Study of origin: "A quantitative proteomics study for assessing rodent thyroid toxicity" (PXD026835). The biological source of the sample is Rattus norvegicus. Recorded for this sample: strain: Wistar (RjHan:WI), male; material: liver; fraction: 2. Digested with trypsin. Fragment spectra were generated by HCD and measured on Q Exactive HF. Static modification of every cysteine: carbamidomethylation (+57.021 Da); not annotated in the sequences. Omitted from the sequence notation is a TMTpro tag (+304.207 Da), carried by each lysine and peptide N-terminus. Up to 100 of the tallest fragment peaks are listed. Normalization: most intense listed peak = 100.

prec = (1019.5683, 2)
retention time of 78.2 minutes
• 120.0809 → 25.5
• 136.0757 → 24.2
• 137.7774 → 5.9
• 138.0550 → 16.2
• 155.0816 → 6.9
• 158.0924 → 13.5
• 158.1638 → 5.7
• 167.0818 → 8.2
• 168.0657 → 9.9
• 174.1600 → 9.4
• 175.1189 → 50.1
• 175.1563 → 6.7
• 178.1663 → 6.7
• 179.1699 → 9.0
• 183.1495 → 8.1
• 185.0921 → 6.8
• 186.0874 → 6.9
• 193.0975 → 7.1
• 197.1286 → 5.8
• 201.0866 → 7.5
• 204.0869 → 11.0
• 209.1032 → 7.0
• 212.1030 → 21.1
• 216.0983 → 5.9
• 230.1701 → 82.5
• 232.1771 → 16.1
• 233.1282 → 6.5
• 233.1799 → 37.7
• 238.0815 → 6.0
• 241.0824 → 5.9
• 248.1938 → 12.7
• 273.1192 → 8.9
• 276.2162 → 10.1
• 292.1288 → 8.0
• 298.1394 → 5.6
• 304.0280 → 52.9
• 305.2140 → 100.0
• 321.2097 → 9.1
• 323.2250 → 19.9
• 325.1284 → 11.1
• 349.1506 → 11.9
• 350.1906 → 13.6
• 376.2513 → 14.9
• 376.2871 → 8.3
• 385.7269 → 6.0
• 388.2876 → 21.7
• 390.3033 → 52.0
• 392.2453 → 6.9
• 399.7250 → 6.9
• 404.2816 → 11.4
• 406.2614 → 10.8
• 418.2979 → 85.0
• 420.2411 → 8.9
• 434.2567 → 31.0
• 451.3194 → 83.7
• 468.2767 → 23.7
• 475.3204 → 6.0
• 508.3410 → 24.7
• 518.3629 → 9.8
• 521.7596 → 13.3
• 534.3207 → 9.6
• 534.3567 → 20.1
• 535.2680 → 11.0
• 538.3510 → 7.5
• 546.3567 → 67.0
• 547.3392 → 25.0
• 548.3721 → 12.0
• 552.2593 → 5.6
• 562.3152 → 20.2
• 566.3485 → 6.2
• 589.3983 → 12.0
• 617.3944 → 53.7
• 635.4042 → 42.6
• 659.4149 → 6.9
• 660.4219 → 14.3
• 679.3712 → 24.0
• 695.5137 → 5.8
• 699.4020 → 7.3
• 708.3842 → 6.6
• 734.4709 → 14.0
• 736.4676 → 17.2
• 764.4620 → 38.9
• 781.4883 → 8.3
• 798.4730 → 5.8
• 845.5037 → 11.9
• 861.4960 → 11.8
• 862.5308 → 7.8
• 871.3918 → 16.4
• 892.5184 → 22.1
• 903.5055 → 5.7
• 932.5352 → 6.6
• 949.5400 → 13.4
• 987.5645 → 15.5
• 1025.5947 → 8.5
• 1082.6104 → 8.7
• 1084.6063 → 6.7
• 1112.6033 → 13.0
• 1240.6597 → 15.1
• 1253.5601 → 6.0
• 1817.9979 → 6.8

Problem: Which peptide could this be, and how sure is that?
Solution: LQAFQGYQVTM(ox)K
Confidence: high, 99%
Could also be: none in contention

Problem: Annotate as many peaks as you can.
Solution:
120.0809: F immonium
136.0757: Y immonium
305.2140: tag ion
349.1506: int. QGY
390.3033: a1
418.2979: b1
451.3194: y1
518.3629: a2
534.3567: y2-CH4SO
546.3567: b2
589.3983: a3
617.3944: b3
635.4042: y3-CH4SO
699.4020: y3
734.4709: y4-CH4SO
736.4676: a4
764.4620: b4
798.4730: y4
862.5308: y5-CH4SO
892.5184: b5
949.5400: b6
987.5645: precursor-CH4SO^2
1025.5947: y6-CH4SO
1082.6104: y7-CH4SO
1084.6063: a7
1112.6033: b7
1240.6597: b8

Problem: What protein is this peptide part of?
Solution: Ornithine transcarbamylase, mitochondrial (Otc, P00481), residues 278 to 289.

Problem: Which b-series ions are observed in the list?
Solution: b1, b2, b3, b4, b5, b6, b7 and b8.